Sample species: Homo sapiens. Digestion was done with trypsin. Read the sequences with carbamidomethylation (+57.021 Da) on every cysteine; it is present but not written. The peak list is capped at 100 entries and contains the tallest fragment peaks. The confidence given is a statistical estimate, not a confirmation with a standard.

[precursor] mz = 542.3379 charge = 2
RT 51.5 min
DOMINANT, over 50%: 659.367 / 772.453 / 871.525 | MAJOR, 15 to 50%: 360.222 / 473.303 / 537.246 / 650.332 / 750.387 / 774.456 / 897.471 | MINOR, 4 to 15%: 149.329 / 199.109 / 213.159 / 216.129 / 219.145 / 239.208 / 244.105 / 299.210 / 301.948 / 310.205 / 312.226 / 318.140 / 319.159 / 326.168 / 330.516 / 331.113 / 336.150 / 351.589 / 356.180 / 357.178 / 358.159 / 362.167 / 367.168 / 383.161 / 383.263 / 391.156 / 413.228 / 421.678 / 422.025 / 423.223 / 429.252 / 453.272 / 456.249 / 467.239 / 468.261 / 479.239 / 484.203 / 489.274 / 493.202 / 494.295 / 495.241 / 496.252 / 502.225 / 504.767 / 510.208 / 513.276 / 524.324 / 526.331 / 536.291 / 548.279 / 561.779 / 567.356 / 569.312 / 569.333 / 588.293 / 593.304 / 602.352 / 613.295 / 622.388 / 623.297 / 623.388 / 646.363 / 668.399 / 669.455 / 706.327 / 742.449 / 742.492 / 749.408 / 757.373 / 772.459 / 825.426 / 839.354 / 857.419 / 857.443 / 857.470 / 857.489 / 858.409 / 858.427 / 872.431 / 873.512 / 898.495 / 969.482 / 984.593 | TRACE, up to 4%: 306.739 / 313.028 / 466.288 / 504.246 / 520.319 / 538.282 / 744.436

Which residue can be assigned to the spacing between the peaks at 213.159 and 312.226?
The gap is 99.067, which matches valine (V), residue mass 99.068.

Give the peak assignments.
360.222: y_4, 473.303: y_5 +L, 602.352: y_6 +E, 659.367: y_7 +G, 772.459: y_8 +I, 871.525: y_9 +V, 984.593: y_10 +L, 213.159: b_2 +VL, 312.226: b_3 +V, 383.263: int. LVIG

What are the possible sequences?
VLVIGELGVGK [high, 99%]

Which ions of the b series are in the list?
b2 and b3.

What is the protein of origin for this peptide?
Ras-related protein Rab-32 (RAB32, Q13637), residues 28 to 38.

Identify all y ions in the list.
y4, y5, y6, y7, y8, y9 and y10.

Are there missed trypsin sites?
Zero.